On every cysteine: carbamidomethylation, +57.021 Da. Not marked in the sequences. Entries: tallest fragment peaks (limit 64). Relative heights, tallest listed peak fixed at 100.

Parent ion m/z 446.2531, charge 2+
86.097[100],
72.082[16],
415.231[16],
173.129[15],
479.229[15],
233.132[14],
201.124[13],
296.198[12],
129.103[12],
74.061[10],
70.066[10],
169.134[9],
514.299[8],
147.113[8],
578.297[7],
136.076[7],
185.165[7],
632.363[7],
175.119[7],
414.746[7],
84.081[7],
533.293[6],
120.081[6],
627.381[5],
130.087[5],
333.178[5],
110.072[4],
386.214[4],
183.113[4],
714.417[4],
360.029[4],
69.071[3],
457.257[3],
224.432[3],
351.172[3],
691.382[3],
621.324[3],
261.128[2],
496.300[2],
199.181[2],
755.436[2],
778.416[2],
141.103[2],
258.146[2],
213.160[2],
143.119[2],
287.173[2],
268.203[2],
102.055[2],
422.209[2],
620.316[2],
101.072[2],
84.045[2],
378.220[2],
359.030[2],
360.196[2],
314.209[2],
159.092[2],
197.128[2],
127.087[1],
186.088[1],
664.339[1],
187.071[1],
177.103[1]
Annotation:
72.082 → imm(V)
84.081 → imm(K-NH3)
86.097 → imm(L/I)
129.103 → y1-H2O
130.087 → y1-NH3
147.113 → y1
173.129 → a2
183.113 → b2-H2O
185.165 → LV-CO internal
186.088 → GAG internal
201.124 → b2
213.160 → LV internal
287.173 → y3-CH4SO
296.198 → b3-H2O
314.209 → b3
351.172 → y3
415.231 → y5-CH4SO
422.209 → y4
479.229 → y5
514.299 → y6-CH4SO
578.297 → y6
627.381 → y7-CH4SO
691.382 → y7
714.417 → y8-CH4SO
778.416 → y8
Best match: ISLVGAGM[Oxidation]K
Estimated confidence: 99%
Mods: oxidation on M8
Molecular formula: C38H70N10O12S
Monoisotopic mass: 890.4895 Da
Cleavages seen: 7 of 8
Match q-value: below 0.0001
Protein match: Aspartokinase (OGH68_19855, A0ABY6I924)
Taxon: Streptomyces peucetius
Precursor neutral mass: 890.492 Da

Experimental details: Organism(s): Streptomyces peucetius subsp. caesius. Peptides were produced with trypsin as the protease. Precursors were fragmented using HCD; instrument: Q Exactive HF.